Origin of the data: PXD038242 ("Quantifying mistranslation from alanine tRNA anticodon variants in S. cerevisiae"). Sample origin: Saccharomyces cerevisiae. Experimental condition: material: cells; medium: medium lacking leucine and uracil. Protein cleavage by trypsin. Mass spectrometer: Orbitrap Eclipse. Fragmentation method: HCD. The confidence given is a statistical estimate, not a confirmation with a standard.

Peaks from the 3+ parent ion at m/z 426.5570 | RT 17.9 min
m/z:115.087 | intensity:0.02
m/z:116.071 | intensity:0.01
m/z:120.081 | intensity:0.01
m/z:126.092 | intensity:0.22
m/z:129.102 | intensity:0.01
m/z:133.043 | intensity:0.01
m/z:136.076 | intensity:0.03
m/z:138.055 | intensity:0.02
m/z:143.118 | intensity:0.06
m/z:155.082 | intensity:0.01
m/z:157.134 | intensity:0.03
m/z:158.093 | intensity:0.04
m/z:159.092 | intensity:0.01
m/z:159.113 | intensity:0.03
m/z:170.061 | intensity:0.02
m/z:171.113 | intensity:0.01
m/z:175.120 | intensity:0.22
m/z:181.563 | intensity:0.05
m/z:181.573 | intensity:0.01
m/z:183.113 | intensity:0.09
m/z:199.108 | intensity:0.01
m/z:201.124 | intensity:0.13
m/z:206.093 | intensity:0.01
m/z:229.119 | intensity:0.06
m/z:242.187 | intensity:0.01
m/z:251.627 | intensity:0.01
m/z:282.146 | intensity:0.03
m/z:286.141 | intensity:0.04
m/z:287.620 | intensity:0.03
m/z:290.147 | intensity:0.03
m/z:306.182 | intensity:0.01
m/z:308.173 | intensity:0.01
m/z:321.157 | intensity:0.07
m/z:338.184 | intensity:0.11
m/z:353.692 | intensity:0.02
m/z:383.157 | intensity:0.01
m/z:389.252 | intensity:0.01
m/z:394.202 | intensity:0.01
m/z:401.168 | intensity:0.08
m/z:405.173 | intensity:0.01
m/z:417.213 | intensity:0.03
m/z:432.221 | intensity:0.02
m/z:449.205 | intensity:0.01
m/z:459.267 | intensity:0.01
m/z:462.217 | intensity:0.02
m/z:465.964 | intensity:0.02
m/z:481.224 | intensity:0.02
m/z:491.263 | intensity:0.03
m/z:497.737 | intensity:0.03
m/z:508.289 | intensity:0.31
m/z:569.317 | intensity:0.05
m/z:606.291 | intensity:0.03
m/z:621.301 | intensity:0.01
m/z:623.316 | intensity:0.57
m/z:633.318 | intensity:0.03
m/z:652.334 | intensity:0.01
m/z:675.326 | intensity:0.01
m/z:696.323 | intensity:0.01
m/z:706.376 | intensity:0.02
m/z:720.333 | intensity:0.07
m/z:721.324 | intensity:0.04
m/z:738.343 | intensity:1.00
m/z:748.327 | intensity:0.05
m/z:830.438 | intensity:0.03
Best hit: GIIAGC(+57.02)HGLSHR [fairly confident]
PTMs: carbamidomethylation on C6 | Elemental formula: C53H88N20O15S | Calculated mass: 1276.6459 Da | Mass error: +2.6 ppm | Bond coverage: 6 of 11 | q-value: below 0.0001 | Protein: Retrograde regulation protein 2 (RTG2, P32608) | Taxon: Saccharomyces cerevisiae | Order taken from the database: G1-I2, G5-C6, G8-H11
Labelled peaks:
133.04 imm. C(cam)
143.12 a2
158.09 y1-NH3
171.11 b2
175.12 y1
353.69 y6++
462.22 y8++
497.74 y9++
569.32 y5
706.38 y6